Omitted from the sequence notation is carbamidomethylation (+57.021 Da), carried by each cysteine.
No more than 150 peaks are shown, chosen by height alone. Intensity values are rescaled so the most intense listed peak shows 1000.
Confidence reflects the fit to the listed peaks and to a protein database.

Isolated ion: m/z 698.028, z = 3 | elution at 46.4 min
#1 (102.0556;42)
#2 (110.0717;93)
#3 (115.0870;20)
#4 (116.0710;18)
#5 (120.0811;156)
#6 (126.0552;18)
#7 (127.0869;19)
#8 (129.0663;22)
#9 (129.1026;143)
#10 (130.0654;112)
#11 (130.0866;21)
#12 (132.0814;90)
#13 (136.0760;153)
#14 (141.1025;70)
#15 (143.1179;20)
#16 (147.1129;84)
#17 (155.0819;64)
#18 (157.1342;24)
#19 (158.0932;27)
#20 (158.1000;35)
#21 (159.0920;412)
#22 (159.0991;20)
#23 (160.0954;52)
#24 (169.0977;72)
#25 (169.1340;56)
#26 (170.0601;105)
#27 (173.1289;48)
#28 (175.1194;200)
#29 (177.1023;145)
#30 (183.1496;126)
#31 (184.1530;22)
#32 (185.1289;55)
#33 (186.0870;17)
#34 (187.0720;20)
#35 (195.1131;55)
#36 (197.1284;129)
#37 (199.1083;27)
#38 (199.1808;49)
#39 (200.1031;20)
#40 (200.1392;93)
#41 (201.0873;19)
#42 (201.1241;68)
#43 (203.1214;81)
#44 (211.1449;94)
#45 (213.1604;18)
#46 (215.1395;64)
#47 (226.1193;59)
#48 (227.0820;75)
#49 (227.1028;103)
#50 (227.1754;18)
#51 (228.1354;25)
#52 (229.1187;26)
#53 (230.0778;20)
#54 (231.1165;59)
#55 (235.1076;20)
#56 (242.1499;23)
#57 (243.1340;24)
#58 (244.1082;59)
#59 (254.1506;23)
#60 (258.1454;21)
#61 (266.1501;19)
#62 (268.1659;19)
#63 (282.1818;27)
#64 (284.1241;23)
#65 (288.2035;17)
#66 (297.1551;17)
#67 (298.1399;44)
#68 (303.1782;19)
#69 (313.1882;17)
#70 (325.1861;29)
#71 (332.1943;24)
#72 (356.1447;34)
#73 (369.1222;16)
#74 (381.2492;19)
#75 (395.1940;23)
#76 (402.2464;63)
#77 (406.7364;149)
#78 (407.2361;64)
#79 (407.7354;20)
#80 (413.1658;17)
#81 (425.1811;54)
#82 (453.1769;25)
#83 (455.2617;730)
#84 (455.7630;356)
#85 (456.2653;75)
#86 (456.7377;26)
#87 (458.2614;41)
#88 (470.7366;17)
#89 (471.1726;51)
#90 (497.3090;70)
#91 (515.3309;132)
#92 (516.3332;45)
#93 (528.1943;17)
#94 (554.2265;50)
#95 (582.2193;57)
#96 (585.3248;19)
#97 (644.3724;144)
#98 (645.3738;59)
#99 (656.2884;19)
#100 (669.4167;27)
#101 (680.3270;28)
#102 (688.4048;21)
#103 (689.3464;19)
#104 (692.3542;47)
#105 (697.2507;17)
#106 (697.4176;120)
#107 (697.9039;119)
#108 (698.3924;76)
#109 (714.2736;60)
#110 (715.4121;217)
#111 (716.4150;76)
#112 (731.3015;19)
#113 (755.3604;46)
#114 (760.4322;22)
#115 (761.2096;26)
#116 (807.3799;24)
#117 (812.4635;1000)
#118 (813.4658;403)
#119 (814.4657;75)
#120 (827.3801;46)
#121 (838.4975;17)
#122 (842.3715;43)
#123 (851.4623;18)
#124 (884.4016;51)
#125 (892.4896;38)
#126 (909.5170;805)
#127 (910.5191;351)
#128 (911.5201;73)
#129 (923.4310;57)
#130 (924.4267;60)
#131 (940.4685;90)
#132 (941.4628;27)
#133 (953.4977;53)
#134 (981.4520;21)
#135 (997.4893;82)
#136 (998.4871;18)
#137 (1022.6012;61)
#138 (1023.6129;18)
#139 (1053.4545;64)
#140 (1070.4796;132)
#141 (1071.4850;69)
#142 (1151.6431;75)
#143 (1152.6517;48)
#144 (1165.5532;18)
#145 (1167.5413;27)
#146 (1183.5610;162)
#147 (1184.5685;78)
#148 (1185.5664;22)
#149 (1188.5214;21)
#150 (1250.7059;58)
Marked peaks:
y1 +R	175.1194
y2 +Q	303.1782
y3 +V	402.2464
y4 +L	515.3309
y5 +E	644.3724
y6 +A	715.4121
y7 +P	812.4635
y7++	406.7364
y8 +P	909.5170
y8++	455.2617
y9 +L	1022.6012
y10 +E	1151.6431
y11 +V	1250.7059
y17++	953.4977
b2 +WG	244.1082
b6	714.2736
b7 +K	842.3715
b9 +VE	1070.4796
b10 +L	1183.5610
y1-NH3	158.0932
y8-NH3	892.4896
b8-H2O	923.4310
b9-NH3	1053.4545
b10-H2O	1165.5532
b12-H2O++	680.3270
prec-NH3+++	692.3542
GP-CO internal	127.0869
PA-CO internal	141.1025
GP internal	155.0819
PA internal	169.0977
LP-CO internal	183.1496
PP internal	195.1131
PE-CO internal	199.1083
VQ-CO internal	200.1392
AE internal	201.0873
VE-CO internal	201.1241
LP internal	211.1449
LV internal	213.1604
EL-CO internal	215.1395
PE internal	227.1028
VQ internal	228.1354
VE internal	229.1187
EL internal	243.1340
PPA internal	266.1501
GPE internal	284.1241
PAE internal	298.1399
PEE internal	356.1447
PPAE internal	395.1940
GPEE internal	413.1658
PEED internal	471.1726
imm E	102.0556
imm W	159.0920
imm W iso1	160.0954
LP-CO internal iso1	184.1530
y7++ iso1	407.2361
y7++ iso2	407.7354
y8++ iso1	455.7630
y8++ iso2	456.2653
y4 iso1	516.3332
y5 iso1	645.3738
y6 iso1	716.4150
y7 iso1	813.4658
y7 iso2	814.4657
y8 iso1	910.5191
y8 iso2	911.5201
b8-H2O iso1	924.4267
y9 iso1	1023.6129
b9 iso1	1071.4850
y10 iso1	1152.6517
b10 iso1	1184.5685
b10 iso2	1185.5664
Match: WGPEEDKVELPPAELVQR (99%)
Monoisotopic mass: 2091.0637 Da
Share of listed intensity explained: 69%
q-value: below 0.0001
Protein match: SURP and G-patch domain-containing protein 1 (SUGP1, Q8IWZ8)
Protein positions: 387-404
Measured neutral mass: 2091.062 Da
Order not fixed by the main ion series: P3-D6

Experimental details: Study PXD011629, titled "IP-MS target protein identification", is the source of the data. Experimental condition: material: SDS-PAGE gel band of immunoprecipitate; treatment: immunoprecipitation with monoclonal antibody; extract: antibody pull-down, in-gel digest. Cleavage enzyme: trypsin. MS/MS fragmentation: HCD.